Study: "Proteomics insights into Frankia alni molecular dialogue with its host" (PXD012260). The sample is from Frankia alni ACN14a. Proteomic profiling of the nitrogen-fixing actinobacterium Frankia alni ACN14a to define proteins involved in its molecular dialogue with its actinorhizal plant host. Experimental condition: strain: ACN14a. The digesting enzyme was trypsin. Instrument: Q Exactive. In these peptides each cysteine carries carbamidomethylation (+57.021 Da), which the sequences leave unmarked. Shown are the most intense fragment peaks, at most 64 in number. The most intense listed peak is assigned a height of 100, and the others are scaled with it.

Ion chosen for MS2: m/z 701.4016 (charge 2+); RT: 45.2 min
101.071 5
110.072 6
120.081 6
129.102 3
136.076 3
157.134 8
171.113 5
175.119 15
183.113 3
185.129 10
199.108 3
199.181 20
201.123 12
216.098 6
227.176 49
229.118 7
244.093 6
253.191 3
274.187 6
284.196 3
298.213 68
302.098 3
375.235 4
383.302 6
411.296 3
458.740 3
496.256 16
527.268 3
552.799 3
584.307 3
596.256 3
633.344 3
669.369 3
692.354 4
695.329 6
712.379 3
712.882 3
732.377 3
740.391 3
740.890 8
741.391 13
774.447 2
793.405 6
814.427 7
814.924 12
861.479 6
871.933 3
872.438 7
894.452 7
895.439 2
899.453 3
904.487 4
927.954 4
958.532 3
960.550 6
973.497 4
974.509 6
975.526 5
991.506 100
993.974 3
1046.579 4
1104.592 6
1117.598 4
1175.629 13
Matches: {"LLALPTTTTSEVR": "99%"}
Error: +0.8 ppm | Intensity explained: 66% | Cleavages seen: 8 of 12 | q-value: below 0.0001 | Protein match: Uncharacterized protein (FRAAL0955, Q0RS44) | Residues: 66-78 | Measured neutral mass: 1400.789 Da
Peak identities:
int. LA-CO	157.134
int. PT-CO	171.113
y1	175.119
int. LA	185.129
int. PT	199.108
a2	199.181
int. EV-CO	201.123
b2	227.176
int. EV	229.118
y2	274.187
b3	298.213
a4	383.302
b4	411.296
y9 2+	496.256
y10 2+	552.799
y6	692.354
y7	793.405
y8	894.452
y9-H2O	973.497
y9	991.506
y10	1104.592
y11	1175.629